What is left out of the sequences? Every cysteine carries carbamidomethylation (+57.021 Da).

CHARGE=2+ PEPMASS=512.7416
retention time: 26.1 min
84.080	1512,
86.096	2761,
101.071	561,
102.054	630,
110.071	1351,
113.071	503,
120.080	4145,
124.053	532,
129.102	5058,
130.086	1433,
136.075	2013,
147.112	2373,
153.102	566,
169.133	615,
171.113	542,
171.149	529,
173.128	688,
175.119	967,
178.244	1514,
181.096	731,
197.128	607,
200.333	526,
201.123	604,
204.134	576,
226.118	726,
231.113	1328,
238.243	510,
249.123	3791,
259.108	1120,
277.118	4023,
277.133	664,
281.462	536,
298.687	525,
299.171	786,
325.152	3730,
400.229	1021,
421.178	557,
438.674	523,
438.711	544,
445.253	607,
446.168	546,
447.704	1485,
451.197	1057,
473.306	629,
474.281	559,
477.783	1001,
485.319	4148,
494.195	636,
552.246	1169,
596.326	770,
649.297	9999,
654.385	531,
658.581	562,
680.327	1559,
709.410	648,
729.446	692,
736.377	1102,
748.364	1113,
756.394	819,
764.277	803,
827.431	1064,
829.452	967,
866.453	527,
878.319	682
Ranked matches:
  EFVPTSCGK | 99%
Monoisotopic mass: 1023.4695 Da; Precursor error: -0.9 ppm; Intensity explained: 51%; Bonds covered: 6 of 8; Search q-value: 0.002; Precursor neutral mass: 1023.469 Da
Peak assignments:
147.112,y1
204.134,y2
451.197,y4
552.246,y5
649.297,y6
325.152,y6 2+
748.364,y7
277.118,b2
129.102,y1-H2O
130.086,y1-NH3
259.108,b2-H2O
102.054,a1
249.123,a2
169.133,int. VP-CO
197.128,int. VP
446.168,int. PTSC
84.080,immonium K-NH3
120.080,immonium F

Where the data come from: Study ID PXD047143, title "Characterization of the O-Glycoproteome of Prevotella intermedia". The sample under study is from Prevotella intermedia ATCC 25611 = DSM 20706. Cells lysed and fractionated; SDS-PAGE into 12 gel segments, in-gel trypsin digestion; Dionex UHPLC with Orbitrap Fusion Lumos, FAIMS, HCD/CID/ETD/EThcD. Recorded for this sample: strain: ATCC 25611. Protease: trypsin. The data come from Orbitrap Fusion Lumos.